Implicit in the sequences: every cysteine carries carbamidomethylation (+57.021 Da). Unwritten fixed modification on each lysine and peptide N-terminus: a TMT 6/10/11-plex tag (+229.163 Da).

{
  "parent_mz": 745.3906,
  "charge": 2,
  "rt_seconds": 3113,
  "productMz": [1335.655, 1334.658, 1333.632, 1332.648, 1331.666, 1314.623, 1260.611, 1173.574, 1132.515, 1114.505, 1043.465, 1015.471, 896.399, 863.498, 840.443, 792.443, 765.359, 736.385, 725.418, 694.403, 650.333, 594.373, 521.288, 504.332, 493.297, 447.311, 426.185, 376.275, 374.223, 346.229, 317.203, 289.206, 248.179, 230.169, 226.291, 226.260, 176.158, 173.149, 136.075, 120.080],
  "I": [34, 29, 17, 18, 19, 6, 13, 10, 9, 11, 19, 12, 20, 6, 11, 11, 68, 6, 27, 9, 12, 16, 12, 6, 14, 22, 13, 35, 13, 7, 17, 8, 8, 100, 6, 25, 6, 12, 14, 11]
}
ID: SGFEDMFAK
Match confidence: confident
Close rivals: none in contention
Precursor mass error: -1.5 ppm
Share of listed intensity explained: 63%
Cleavages seen: 8 of 8
Ion assignments:
* 376.28 = y1
* 447.31 = y2
* 594.37 = y3
* 725.42 = y4
* 840.44 = y5
* 1173.57 = y8
* 317.20 = b1
* 374.22 = b2
* 521.29 = b3
* 650.33 = b4
* 765.36 = b5
* 896.40 = b6
* 1043.47 = b7
* 1114.51 = b8
* 289.21 = a1
* 346.23 = a2
* 493.30 = a3
* 1015.47 = a7
* 736.39 = p-H2O++
* 120.08 = imm(F)
* 230.17 = whole tag

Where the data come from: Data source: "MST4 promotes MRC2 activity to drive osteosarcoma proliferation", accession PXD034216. Taxon: Homo sapiens. Experimental condition: strain: SaOS-2; material: osteosarcoma cells; tmt mix: MST4 overexpression and empty vector control, three replicates each. Digest: trypsin. MS instrument: Orbitrap Fusion | fragmentation: HCD.